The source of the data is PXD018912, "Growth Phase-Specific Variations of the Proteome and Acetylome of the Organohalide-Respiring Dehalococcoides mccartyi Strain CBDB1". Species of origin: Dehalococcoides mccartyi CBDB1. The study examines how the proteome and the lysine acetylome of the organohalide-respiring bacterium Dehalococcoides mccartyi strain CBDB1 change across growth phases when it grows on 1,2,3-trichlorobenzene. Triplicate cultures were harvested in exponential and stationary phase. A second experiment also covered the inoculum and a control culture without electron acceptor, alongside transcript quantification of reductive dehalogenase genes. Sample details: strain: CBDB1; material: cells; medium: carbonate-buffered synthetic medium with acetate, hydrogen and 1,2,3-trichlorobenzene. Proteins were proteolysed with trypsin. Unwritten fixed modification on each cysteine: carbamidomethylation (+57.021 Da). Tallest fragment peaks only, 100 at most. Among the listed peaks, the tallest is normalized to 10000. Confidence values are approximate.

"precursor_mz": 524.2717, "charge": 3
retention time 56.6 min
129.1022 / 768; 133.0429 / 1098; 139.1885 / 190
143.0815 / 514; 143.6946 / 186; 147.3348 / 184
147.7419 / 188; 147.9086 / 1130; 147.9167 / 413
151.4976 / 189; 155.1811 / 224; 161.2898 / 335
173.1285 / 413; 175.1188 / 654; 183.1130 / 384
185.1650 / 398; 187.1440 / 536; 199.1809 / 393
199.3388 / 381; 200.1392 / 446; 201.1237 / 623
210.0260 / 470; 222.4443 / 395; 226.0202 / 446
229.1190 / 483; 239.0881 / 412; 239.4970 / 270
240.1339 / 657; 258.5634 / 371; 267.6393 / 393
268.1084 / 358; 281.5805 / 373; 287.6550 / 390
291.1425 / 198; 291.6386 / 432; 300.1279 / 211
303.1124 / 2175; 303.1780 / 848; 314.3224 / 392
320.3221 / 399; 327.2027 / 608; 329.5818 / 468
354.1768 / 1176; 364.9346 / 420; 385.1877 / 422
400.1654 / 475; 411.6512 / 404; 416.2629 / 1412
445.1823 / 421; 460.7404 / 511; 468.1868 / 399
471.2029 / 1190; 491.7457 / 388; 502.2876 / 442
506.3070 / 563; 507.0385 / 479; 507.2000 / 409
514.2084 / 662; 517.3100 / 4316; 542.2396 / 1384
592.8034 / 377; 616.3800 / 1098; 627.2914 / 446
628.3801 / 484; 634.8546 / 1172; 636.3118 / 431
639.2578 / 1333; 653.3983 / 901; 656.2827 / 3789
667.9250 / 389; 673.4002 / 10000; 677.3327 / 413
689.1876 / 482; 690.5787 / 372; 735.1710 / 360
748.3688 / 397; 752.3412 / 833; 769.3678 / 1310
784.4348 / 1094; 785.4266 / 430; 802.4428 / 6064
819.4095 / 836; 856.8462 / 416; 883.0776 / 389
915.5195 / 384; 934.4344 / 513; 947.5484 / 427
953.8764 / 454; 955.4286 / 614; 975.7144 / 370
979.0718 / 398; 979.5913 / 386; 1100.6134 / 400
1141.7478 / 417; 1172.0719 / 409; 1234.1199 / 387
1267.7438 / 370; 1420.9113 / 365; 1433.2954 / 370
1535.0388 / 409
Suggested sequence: AACPAANIEGVTLQR
How sure: firm, 99%
PTMs: only the fixed ones | Chemical formula: C65H111N21O22S | Calculated mass: 1569.7933 Da | Precursor mass error: -0.0 ppm | Explained intensity: 59% | Bonds covered: 13 of 14 | Species: Dehalococcoides mccartyi | Order not fixed by the main ion series: none
Interpreted peaks: Imm-C(cam) (133.0429); b2 (143.0815); VT-CO internal (173.1285); y1 (175.1188); VT-H2O internal (183.1130); VT internal (201.1237); PAA internal (240.1339); b3 (303.1124); y2 (303.1780); PAAN internal (354.1768); b4 (400.1654); y3 (416.2629); b5 (471.2029); y4 (517.3100); b6 (542.2396); y5 (616.3800); y12++ (634.8546); b7-NH3 (639.2578); b7 (656.2827); y6 (673.4002); b8-NH3 (752.3412); b8 (769.3678); y7-H2O (784.4348); y7 (802.4428); y8 (915.5195); b10 (955.4286); y10 (1100.6134)